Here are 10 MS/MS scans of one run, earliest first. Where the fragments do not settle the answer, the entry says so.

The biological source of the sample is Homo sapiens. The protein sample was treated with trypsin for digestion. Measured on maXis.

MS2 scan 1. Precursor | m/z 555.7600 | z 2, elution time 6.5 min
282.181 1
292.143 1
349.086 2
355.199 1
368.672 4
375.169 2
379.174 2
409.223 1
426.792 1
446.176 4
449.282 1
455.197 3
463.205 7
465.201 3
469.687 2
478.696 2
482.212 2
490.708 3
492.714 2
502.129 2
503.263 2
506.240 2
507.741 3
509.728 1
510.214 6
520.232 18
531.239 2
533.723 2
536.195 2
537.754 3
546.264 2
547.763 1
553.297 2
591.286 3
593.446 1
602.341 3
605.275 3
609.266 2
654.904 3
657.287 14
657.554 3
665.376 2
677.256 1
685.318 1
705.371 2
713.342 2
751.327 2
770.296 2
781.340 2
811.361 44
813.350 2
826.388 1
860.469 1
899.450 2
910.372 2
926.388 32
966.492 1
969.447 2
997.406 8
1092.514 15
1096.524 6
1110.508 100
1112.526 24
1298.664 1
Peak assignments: 463.205 -> y4; 520.232 -> y5 +G; 657.287 -> y6 +H; 811.361 -> y8 +GP; 926.388 -> y9 +D; 591.286 -> b6; 446.176 -> y4-17; 490.708 -> y10-17^2+; 1110.508 -> precursor
Possible identities:
* LADGPHGC[Carbamidomethyl]AGR (prob. 99%)
Intensity explained: 59%
Backbone bonds with an ion: 5 of 10
Protein's organism: Homo sapiens
Residues the ladder does not order: L1-A2, G4-P5, C8-R11

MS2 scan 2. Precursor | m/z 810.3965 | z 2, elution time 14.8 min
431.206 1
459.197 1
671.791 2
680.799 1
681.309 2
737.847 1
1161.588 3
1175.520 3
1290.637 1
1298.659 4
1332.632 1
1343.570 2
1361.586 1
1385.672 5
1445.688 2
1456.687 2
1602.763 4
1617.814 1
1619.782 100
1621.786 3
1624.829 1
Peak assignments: 1161.588 -> y10; 1298.659 -> y11 +H; 1385.672 -> y12 +S; 459.197 -> b4; 1175.520 -> b10; 680.799 -> b12^2+ +NA; 1343.570 -> b12-17; 671.791 -> b12-18^2+; 1619.782 -> precursor
Possible identities:
* FSSHGC[Carbamidomethyl]KELENALK (prob. 90%)
Intensity explained: 85%
Backbone bonds with an ion: 5 of 13
Protein's organism: Homo sapiens
Residues the ladder does not order: F1-S2, G5-E10, N11-A12, L13-K14

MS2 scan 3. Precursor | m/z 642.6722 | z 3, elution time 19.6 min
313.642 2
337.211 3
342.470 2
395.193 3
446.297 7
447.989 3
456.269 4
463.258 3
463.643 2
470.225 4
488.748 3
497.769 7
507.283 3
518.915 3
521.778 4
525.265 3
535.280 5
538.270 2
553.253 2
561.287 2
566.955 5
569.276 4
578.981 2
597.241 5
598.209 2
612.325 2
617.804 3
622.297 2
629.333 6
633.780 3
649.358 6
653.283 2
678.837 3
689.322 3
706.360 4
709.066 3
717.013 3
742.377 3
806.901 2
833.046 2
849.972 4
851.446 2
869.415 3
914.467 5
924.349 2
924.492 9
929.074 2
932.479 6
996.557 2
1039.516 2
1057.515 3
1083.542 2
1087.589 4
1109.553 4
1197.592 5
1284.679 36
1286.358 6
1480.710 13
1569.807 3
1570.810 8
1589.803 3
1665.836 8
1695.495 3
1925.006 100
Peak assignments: 446.297 -> y4; 497.769 -> y10^2+; 649.358 -> y13^2+ +VGF; 1570.810 -> y16 +GSE; 629.333 -> b7; 932.479 -> b10 +VGF; 535.280 -> b11^2+ +H; 1197.592 -> b13 +GA; 1480.710 -> b16 +APD; 914.467 -> b10-18; 1109.553 -> b12-17
Possible identities:
* GGLKGSEVGFHGAAPDISVK (prob. 90%)
Intensity explained: 19%
Backbone bonds with an ion: 6 of 19
Protein's organism: Homo sapiens
Residues the ladder does not order: G1-K4, G5-E7, V8-F10, G12-A13, A14-D16, I17-K20

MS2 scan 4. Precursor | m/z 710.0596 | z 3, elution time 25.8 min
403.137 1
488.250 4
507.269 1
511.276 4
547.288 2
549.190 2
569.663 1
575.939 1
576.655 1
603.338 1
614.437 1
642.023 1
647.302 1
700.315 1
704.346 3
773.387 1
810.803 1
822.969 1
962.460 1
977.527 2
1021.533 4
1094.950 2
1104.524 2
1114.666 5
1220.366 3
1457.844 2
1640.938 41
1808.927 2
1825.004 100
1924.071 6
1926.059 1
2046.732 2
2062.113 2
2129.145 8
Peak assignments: 1640.938 -> y14; 1825.004 -> y16 +PS; 1924.071 -> y17 +V; 488.250 -> b5; 773.387 -> b8 +PST; 977.527 -> b18^2+
Possible identities:
* FGVPSPSTLEPHPRPLLQR (prob. 90%)
Intensity explained: 72%
Backbone bonds with an ion: 5 of 18
Residues the ladder does not order: F1-G2, P4-S5, P6-T8, L9-Q18

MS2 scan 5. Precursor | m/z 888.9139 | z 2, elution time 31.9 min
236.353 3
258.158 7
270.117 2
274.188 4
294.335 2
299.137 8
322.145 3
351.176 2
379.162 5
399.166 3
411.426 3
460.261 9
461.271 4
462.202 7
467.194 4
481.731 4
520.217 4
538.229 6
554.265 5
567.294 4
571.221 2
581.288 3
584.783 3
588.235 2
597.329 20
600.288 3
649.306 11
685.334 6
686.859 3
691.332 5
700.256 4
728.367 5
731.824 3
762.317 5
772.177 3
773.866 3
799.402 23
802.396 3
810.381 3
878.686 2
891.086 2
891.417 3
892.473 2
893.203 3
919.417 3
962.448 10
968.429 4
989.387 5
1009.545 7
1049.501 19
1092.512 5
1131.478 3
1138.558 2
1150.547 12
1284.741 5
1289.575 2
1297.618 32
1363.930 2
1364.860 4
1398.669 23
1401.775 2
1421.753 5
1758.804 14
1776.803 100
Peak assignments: 274.188 -> y2 +VR; 460.261 -> y3 +W; 597.329 -> y4 +H; 728.367 -> y5 +M; 799.402 -> y6 +A; 481.731 -> y7^2+ +Y; 1049.501 -> y8 +S; 1150.547 -> y9 +T; 1297.618 -> y10 +F; 649.306 -> y10^2+; 1398.669 -> y11 +T; 379.162 -> b4; 691.332 -> y11-17^2+; 462.202 -> b5-18
Possible identities:
* ASGYTFTSYAMHWVR (prob. 99%)
Intensity explained: 38%
Backbone bonds with an ion: 10 of 14
Protein's organism: Homo sapiens
Residues the ladder does not order: A1-Y4, V14-R15

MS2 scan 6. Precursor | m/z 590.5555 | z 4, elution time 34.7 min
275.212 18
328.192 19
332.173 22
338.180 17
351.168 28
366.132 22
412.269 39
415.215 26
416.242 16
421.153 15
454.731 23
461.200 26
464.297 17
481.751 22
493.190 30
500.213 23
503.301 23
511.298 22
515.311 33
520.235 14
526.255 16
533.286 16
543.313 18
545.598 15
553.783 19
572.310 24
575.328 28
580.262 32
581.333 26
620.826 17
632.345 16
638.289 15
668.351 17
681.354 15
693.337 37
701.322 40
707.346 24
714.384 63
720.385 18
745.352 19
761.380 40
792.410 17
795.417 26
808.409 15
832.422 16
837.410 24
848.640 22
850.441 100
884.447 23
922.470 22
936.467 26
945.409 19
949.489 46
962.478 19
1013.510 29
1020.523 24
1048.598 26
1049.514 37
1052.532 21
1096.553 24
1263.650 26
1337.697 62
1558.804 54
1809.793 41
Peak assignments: 275.212 -> y2 +KK; 412.269 -> y3 +H; 575.328 -> y4 +Y; 632.345 -> y5 +G; 850.441 -> y7 +SM; 949.489 -> y8 +V; 1096.553 -> y9 +F; 580.262 -> b5; 693.337 -> b6 +L; 1263.650 -> b11; 832.422 -> y7-18; 761.380 -> y13-17^2+; 1020.523 -> y17-18^2+; 366.132 -> internal SDY
Possible identities:
* LTSDYLKEVDVFVSMGYHKK (prob. 90%)
Intensity explained: 28%
Backbone bonds with an ion: 9 of 19
Protein's organism: Homo sapiens
Residues the ladder does not order: L1-Y5, K7-V11, S14-M15

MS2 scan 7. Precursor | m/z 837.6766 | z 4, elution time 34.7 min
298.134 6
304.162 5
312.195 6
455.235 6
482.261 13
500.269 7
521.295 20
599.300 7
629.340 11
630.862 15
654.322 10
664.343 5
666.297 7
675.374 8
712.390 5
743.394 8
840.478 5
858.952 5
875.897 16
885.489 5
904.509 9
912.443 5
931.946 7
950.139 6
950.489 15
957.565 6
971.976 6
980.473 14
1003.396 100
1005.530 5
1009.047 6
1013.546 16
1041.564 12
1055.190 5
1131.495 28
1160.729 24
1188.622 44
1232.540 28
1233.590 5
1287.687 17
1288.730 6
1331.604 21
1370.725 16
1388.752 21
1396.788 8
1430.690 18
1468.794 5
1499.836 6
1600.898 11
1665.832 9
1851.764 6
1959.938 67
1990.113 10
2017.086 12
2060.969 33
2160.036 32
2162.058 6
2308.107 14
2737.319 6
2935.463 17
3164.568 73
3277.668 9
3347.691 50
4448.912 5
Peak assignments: 304.162 -> y2 +ER; 1003.396 -> y8; 1131.495 -> y9 +K; 1232.540 -> y10 +T; 1331.604 -> y11 +V; 666.297 -> y11^2+; 1430.690 -> y12 +V; 931.946 -> y16^2+; 1959.938 -> y17 +P; 980.473 -> y17^2+; 2060.969 -> y18 +T; 2160.036 -> y19 +V; 912.443 -> y23^3+; 950.139 -> y24^3+ +L; 2935.463 -> y25 +S; 1055.190 -> y27^3+ +DL; 500.269 -> b5; 904.509 -> b8 +LKY; 1041.564 -> b9 +H; 521.295 -> b9^2+; 1188.622 -> b10 +F; 1287.687 -> b11 +V; 1388.752 -> b12 +T; 743.394 -> b13^2+ +P; 2017.086 -> b18; 1009.047 -> b18^2+; 971.976 -> y17-17^2+; 482.261 -> b5-18; 1370.725 -> b12-18; 1468.794 -> b13-17; 885.489 -> b16-17^2+; 950.489 -> b17-18^2+; 3347.691 -> precursor
Possible identities:
* ALDLSLKYHFVTPLTSMVVTKPEDNEDER (prob. 99%)
Intensity explained: 67%
Backbone bonds with an ion: 16 of 28
Protein's organism: Homo sapiens
Residues the ladder does not order: A1-L2, D3-L4, K7-Y8, L14-M17, P22-D27, E28-R29

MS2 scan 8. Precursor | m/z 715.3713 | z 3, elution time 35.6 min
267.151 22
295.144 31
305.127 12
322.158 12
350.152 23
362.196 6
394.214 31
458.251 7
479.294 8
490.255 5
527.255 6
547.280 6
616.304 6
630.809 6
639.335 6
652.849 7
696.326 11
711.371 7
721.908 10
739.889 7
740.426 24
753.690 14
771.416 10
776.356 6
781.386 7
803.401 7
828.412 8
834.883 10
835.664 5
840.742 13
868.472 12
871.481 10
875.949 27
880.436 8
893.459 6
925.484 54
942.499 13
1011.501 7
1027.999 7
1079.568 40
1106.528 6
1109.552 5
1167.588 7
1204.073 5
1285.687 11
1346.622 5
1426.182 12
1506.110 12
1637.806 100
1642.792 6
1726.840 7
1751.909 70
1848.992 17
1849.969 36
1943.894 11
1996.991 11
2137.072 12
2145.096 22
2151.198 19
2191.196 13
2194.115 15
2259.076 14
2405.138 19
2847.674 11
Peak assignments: 458.251 -> y3 +PWR; 740.426 -> y6 +PGK; 942.499 -> y8 +AM; 1079.568 -> y9 +H; 1637.806 -> y14; 875.949 -> y15^2+ +L; 1849.969 -> y16 +V; 925.484 -> y16^2+; 295.144 -> b2 +FF; 394.214 -> b3 +V; 362.196 -> y6-17^2+; 267.151 -> a2
Possible identities:
* FFVLC[Carbamidomethyl]GDLIHAMPGKPWR (prob. 90%)
Intensity explained: 40%
Backbone bonds with an ion: 7 of 17
Protein's organism: Homo sapiens
Residues the ladder does not order: C5-I9, A11-M12, P13-K15, P16-R18

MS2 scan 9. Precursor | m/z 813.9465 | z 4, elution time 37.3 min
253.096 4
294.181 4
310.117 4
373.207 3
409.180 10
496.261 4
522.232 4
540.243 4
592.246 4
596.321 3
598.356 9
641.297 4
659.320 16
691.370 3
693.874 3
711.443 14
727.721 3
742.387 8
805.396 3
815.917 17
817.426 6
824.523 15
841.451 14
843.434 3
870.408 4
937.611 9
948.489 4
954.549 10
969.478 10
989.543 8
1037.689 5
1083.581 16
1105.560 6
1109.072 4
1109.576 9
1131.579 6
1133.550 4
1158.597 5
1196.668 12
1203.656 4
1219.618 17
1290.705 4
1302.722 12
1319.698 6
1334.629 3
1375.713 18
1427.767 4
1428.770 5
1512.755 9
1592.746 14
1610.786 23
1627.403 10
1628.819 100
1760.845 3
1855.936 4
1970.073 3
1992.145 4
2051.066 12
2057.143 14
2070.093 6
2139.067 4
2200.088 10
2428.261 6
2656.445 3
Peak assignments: 373.207 -> y3 +PEK; 598.356 -> y5 +PK; 711.443 -> y6 +L; 824.523 -> y7 +I; 937.611 -> y8 +L; 2057.143 -> y18; 742.387 -> b7; 841.451 -> b8 +V; 954.549 -> b9 +L; 1083.581 -> b10 +E; 1196.668 -> b11 +L; 1855.936 -> b17; 2070.093 -> b19 +IT; 1109.072 -> b20^2+ +M[Oxidation]; 1158.597 -> b21^2+ +V; 496.261 -> b5-17; 596.321 -> b6-18; 2200.088 -> b20-17; 1319.698 -> b24-17^2+; 1109.576 -> b20^2+ M+1
Possible identities:
* RVAEGTQVLELPFKGDDITM[Oxidation]VLILPKPEK (prob. 90%)
Intensity explained: 31%
Backbone bonds with an ion: 13 of 28
Protein's organism: Homo sapiens
Residues the ladder does not order: R1-Q7, P12-D17, I18-T19, P25-K26, P27-K29

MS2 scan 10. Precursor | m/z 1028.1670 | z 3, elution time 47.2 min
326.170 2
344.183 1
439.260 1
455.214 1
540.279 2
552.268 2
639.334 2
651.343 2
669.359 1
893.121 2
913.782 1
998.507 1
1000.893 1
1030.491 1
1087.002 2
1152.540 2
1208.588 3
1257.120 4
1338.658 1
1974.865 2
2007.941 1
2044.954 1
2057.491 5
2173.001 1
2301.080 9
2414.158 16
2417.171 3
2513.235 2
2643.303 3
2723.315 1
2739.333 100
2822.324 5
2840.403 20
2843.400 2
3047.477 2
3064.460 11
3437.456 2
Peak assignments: 540.279 -> y4; 639.334 -> y5 +V; 2173.001 -> y17; 1087.002 -> y17^2+; 2301.080 -> y18 +Q; 2414.158 -> y19 +L; 2513.235 -> y20 +V; 1257.120 -> y20^2+; 2739.333 -> y22 +PE; 913.782 -> y22^3+; 2840.403 -> y23 +T; 344.183 -> b3 +ELT; 2822.324 -> y23-18; 326.170 -> b3-18; 552.268 -> b5-18; 651.343 -> b6-18; 1208.588 -> b10-17; 439.260 -> internal PEVL
Possible identities:
* ELTPEVLQEWLDELEEM[Oxidation]MLVVHMPR (prob. 45%)
* ELTPEVLQEWLDELEEMM[Oxidation]LVVHMPR (prob. 45%)
Protein's organism: Homo sapiens